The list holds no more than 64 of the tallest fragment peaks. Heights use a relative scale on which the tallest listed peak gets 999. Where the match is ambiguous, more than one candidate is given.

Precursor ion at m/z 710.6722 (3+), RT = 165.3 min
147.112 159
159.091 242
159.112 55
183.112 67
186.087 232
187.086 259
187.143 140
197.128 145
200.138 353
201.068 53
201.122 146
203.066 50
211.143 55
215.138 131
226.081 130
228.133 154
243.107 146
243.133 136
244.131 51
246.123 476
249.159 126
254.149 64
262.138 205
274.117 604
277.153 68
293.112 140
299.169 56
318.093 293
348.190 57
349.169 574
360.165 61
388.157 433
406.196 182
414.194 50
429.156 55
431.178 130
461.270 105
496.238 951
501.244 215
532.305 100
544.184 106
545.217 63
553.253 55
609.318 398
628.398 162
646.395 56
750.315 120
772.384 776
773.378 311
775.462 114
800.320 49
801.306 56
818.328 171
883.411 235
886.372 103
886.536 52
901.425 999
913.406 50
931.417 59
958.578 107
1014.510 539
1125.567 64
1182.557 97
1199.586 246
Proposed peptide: SWNISDDLGQIEYIFSDK [99%]
Monoisotopic mass: 2128.9953 Da | Intensity explained: 79% | Backbone bonds with an ion: 13 of 17 | Source protein: Phospholipid-transporting ATPase DNF2 (DNF2, Q12675) | Precursor neutral mass: 2128.995 Da | Residues the ladder does not order: S1-W2, S5-D7, G9-Q10
Matched peaks:
  147.112 y1
  159.091 imm. W
  183.112 int. IS-H2O
  186.087 int. GQ
  200.138 int. NI-CO
  201.122 int. IS
  203.066 int. SD
  215.138 int. IE-CO
  228.133 int. NI
  243.133 int. IE
  244.131 y2-H2O
  246.123 a2
  249.159 int. YI-CO
  262.138 y2
  274.117 b2
  277.153 int. YI
  293.112 int. EY
  299.169 int. LGQ
  318.093 int. SDD
  348.190 int. IFS
  349.169 y3
  360.165 a3
  388.157 b3
  406.196 int. IEY
  414.194 int. DLGQ
  431.178 int. ISDD
  496.238 y4
  501.244 b4
  609.318 y5
  772.384 y6
  800.320 b7-H2O
  801.306 b7-NH3
  818.328 b7
  883.411 y7-H2O
  901.425 y7
  913.406 b8-H2O
  931.417 b8
  1014.510 y8
  1182.557 y10-NH3
  1199.586 y10

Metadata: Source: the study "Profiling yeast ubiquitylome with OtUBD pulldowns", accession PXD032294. The material is from Saccharomyces cerevisiae. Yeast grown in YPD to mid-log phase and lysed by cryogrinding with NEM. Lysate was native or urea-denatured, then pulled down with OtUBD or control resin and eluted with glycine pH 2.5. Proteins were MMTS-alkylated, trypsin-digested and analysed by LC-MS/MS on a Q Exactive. The proteins underwent trypsin digestion. Instrument used: Q Exactive.